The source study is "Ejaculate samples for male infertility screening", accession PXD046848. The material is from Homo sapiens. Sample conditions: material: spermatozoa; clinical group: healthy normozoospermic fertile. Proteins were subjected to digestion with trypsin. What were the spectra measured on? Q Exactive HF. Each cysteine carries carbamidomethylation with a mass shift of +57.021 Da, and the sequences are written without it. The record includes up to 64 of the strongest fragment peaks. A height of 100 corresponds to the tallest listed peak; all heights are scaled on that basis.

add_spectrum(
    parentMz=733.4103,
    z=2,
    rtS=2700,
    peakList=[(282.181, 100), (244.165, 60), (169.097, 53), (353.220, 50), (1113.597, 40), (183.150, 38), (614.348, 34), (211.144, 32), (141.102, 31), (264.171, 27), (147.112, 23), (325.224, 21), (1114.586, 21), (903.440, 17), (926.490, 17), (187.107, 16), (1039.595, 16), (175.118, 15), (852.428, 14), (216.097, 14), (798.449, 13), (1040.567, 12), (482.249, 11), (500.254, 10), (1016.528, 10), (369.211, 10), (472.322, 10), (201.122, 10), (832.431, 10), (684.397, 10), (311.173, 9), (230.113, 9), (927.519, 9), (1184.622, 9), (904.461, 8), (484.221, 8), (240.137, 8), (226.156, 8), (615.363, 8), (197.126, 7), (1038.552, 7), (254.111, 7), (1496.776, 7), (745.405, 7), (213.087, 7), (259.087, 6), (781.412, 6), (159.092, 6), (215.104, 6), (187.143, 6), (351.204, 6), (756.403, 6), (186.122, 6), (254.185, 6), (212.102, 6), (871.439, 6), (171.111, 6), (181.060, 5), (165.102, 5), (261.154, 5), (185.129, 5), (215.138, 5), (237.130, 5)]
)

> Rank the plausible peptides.
APLAPLASMPSSVPK - confident

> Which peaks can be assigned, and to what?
{"y1": 147.11, "y2": 244.17, "y6": 614.35, "y8": 832.43, "y10": 1016.53, "y11": 1113.60, "y12": 1184.62, "b2": 169.10, "b3": 282.18, "b4": 353.22, "y2-H2O": 226.16, "y3-H2O": 325.22, "y10-NH3 2+": 500.25, "b3-H2O": 264.17, "a2": 141.10, "a3": 254.19, "int. PL-CO": 183.15, "int. LA": 185.13, "int. SV": 187.11, "int. VP": 197.13, "int. PL": 211.14, "int. PLAS": 369.21}